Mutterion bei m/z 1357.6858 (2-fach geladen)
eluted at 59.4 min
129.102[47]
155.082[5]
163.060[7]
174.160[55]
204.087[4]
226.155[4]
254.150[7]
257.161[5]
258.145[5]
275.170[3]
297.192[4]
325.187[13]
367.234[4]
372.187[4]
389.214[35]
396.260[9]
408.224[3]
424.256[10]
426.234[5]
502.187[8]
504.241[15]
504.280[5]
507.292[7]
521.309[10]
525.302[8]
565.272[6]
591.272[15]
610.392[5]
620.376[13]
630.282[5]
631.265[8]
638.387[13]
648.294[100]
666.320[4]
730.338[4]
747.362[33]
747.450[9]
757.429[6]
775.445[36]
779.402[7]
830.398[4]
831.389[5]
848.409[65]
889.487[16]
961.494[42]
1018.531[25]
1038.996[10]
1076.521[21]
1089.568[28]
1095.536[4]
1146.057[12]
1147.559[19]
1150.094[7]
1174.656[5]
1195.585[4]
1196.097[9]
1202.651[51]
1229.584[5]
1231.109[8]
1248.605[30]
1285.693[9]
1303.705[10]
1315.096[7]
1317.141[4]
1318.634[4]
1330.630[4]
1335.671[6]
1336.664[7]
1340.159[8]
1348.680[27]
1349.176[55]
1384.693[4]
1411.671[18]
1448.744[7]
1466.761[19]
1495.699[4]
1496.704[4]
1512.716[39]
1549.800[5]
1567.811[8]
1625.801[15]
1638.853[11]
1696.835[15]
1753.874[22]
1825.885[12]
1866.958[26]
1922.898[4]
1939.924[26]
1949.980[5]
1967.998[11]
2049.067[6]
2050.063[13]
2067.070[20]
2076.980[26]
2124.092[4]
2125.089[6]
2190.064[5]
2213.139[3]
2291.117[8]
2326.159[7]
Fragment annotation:
mz,ion
275.17,y2+
389.21,y3+
504.24,y4+
591.27,y5+
648.29,y6+
747.36,y7+
848.41,y8+
961.49,y9+
1076.52,y10+
1147.56,y11+
1248.61,y12+
1411.67,y13+
1512.72,y14+
1625.80,y15+
1696.84,y16+
1825.89,y17+
1939.92,y18+
2076.98,y19+
1039.00,y19++
2190.06,y20+
1095.54,y20++
2291.12,y21+
1146.06,y21++
1195.59,y22++
1231.11,y23++
155.08,b2+
254.15,b3+
325.19,b4+
424.26,b5+
525.30,b6+
638.39,b7+
775.45,b8+
889.49,b9+
1018.53,b10+
1089.57,b11+
1202.65,b12+
1303.71,b13+
1466.76,b14+
1567.81,b15+
1638.85,b16+
1753.87,b17+
1866.96,b18+
1968.00,b19+
2067.07,b20+
2124.09,b21+
2326.16,b23+
129.10,y1-H2O+
257.16,y2-H2O+
258.15,y2-NH3+
372.19,y3-NH3+
630.28,y6-H2O+
631.27,y6-NH3+
730.34,y7-NH3+
830.40,y8-H2O+
831.39,y8-NH3+
1495.70,y14-NH3+
1922.90,y18-NH3+
507.29,b6-H2O+
620.38,b7-H2O+
757.43,b8-H2O+
1285.69,b13-H2O+
1448.74,b14-H2O+
1549.80,b15-H2O+
1949.98,b19-H2O+
2049.07,b20-H2O+
2050.06,b20-NH3+
226.16,a3+
297.19,a4+
396.26,a5+
610.39,a7+
747.45,a8+
1174.66,a12+
1348.68,p-H2O++
1349.18,p-NH3++
367.23,internal-PVAV
1196.10,y22++ isotope
1496.70,y14-NH3+ isotope
2125.09,b21+ isotope
Likeliest peptide: GPVAVTLHNEAITYTADITVGSDNQK - 0.99
Calculated monoisotopic mass: 2713.3559 Da | Error: +0.4 ppm | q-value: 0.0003 | Source protein: Secreted aspartic protease 5 (SAP5, P43094) | Location: 77-102 | Taxon: Candida albicans | Neutral mass: 2713.357 Da | Order taken from the database: G1-P2, Q25-K26

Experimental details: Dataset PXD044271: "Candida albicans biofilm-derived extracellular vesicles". Sample source (organism): Candida albicans. Experimental condition: strain: SC5314; material: biofilm-derived extracellular vesicles; medium: RPMI 1640 with HEPES; time: 48 h biofilm growth. The enzyme used for digestion was trypsin. Measurements were performed with Q Exactive HF as the instrument.